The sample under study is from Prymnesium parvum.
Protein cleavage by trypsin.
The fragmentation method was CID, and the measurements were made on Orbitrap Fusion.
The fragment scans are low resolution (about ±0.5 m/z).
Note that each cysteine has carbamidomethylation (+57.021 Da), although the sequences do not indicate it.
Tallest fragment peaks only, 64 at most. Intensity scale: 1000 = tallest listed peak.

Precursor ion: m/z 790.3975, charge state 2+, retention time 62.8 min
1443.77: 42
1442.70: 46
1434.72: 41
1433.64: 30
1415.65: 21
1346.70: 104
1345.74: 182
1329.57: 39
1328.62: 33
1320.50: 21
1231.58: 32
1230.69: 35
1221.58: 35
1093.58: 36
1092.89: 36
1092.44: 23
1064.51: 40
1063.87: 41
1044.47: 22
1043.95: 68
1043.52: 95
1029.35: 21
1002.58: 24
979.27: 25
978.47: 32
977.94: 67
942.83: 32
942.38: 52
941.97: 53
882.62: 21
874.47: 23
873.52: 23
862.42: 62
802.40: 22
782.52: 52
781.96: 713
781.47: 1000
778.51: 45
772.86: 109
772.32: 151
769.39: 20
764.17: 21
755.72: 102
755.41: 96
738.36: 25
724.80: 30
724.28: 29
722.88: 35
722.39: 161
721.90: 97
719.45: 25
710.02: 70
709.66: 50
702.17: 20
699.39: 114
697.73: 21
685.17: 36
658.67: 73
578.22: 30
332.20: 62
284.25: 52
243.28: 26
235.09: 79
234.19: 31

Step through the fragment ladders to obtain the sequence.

The neutral mass calculated from the precursor m/z 790.3975 and charge 2+ is 1578.780 Da.

y ladder from the C-terminus, baseline water + proton = 19.018:
y(n) 802.40: +783.38 = an unassigned stretch
y(n) 873.52: +71.12 = A
y(n) 1002.58: +129.06 = E
y(n) 1230.69: +228.11 = maybe D + L/I, or E + V, or M + P, or N + N; order not shown
y(n) 1345.74: +115.05 = D
y(n) 1442.70: +96.96 = P
Step from the last y ion to MH+: 137.09 = H

The b ladder begins at 1.007 (a proton) and is read from the N-terminus:
b2 235.09: +234.08 = maybe A + Y, or F + S, or H + P, or M(+15.99) + S; order not shown
b(n) 578.22: +343.13 = an unassigned stretch
b(n) 778.51: +200.29 = maybe A + E, or L/I + S, or T + V; order not shown
b(n) 1092.44: +313.93 = maybe K/Q + W; order not shown
b(n) 1221.58: +129.14 = E
b(n) 1320.50: +98.92 = V
b(n) 1433.64: +113.14 = L/I
MH+ minus water minus the last b ion: 128.14 = K/Q

So far the sequence reads HPD<gap 228.11>EA<gap 313.93>EVL(K/Q), with masses in place of the unread parts. Leu and Ile weigh the same, so both are written L.

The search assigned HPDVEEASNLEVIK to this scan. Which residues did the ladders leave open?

Gap 228.11 -> VE (228.111)
Gap 313.93 -> SNL (314.159)
Its calculated mass is 1578.789 Da, and the precursor gives 1578.780.

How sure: 99%
Annotated peaks: 802.40 -> y7; 873.52 -> y8; 1002.58 -> y9; 1230.69 -> y11; 1345.74 -> y12; 1442.70 -> y13; 721.90 -> y13^2; 235.09 -> b2; 578.22 -> b5; 778.51 -> b7; 1092.44 -> b10; 1221.58 -> b11; 1320.50 -> b12; 1433.64 -> b13; 243.28 -> y2-17; 1328.62 -> y12-17; 332.20 -> b3-18; 1415.65 -> b13-18; 1064.51 -> a10; 781.47 -> p-18^2; 1231.58 -> y11 M+1; 1346.70 -> y12 M+1; 1443.77 -> y13 M+1